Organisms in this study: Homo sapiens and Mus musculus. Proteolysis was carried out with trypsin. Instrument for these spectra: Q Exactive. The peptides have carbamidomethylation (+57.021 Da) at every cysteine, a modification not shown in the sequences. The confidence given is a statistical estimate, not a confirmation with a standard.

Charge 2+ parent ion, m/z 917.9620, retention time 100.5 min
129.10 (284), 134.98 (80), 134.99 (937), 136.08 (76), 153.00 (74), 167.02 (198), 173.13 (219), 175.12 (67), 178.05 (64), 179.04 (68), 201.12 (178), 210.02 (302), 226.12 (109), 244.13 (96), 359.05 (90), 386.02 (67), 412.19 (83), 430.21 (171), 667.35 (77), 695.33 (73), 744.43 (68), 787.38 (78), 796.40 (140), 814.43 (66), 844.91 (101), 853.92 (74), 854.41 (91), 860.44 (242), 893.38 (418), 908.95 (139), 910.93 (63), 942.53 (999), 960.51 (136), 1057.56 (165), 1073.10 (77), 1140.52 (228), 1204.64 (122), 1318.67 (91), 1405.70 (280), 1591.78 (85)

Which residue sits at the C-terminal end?
Lysine (K).

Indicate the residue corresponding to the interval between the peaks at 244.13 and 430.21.
gap=186.08; residue=tryptophan (W); residue mass=186.08

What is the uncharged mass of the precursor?
1833.909 Da = 2 × (m/z − 1.00728).

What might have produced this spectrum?
DKWSNFDPTGLERAAK
How sure: secure

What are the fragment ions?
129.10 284 y1-H2O
134.98 80 unassigned
134.99 937 unassigned
136.08 76 unassigned
153.00 74 unassigned
167.02 198 unassigned
173.13 219 unassigned
175.12 67 unassigned
178.05 64 unassigned
179.04 68 unassigned
201.12 178 y2-NH3
210.02 302 unassigned
226.12 109 b2-H2O
244.13 96 b2
359.05 90 unassigned
386.02 67 unassigned
412.19 83 b3-H2O
430.21 171 b3
667.35 77 unassigned
695.33 73 unassigned
744.43 68 y7
787.38 78 y14-H2O²⁺
796.40 140 y14²⁺
814.43 66 unassigned
844.91 101 b15²⁺
853.92 74 unassigned
854.41 91 unassigned
860.44 242 y15²⁺
893.38 418 b7
908.95 139 precursor-H2O²⁺
910.93 63 unassigned
942.53 999 y9
960.51 136 unassigned
1057.56 165 y10
1073.10 77 unassigned
1140.52 228 unassigned
1204.64 122 y11
1318.67 91 y12
1405.70 280 y13
1591.78 85 y14

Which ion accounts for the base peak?
Ion y9 is the peak at m/z 942.53: the last 9 residues (PTGLERAAK), charge 1+.

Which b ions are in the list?
b2, b3, b7 and b15.

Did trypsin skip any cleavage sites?
2 altogether: after K2 and R13.

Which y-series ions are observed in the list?
y7, y9, y10, y11, y12, y13, y14 and y15.